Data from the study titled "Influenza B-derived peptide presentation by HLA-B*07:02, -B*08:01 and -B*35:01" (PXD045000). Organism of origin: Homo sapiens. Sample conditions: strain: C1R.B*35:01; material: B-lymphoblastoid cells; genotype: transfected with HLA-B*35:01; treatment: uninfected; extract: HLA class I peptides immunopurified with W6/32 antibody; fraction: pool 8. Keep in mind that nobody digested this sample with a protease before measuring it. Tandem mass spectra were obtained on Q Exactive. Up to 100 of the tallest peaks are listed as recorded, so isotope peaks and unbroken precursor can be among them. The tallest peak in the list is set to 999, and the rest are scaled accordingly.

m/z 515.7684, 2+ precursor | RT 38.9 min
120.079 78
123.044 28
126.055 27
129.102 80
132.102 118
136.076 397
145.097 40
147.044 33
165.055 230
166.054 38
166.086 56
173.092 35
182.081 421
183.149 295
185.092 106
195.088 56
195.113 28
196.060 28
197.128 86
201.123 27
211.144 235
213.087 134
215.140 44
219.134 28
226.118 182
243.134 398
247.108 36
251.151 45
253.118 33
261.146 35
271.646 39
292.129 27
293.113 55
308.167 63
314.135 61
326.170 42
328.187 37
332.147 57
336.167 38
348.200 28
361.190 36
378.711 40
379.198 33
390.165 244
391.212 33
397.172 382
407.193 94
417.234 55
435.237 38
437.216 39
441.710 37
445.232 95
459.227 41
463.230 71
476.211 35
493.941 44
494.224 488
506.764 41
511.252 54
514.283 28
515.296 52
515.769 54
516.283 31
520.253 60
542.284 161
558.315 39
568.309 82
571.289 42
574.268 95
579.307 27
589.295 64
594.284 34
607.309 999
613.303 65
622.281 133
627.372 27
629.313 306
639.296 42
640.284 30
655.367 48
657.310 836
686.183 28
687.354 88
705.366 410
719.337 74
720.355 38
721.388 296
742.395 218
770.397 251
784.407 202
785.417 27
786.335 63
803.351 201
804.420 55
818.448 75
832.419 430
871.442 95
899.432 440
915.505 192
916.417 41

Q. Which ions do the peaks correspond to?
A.
132.102 y1
185.092 a2
213.087 b2
243.134 y2-H2O
261.146 y2
326.170 b3
332.147 HGH internal
348.200 PIH internal
435.237 a4
437.216 GHIE internal
445.232 IHGH internal
463.230 b4
506.764 p-H2O²⁺
515.769 p²⁺
520.253 b5
542.284 PIHGH internal
568.309 y5
629.313 a6
639.296 b6-H2O
655.367 PIHGHI internal
657.310 b6
687.354 y6-H2O
705.366 y6
742.395 a7
770.397 b7
818.448 y7
871.442 a8
899.432 b8
915.505 y8

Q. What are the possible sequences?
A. DPIHGHIEL [probable, 90%]

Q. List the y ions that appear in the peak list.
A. y1, y2, y5, y6, y7 and y8.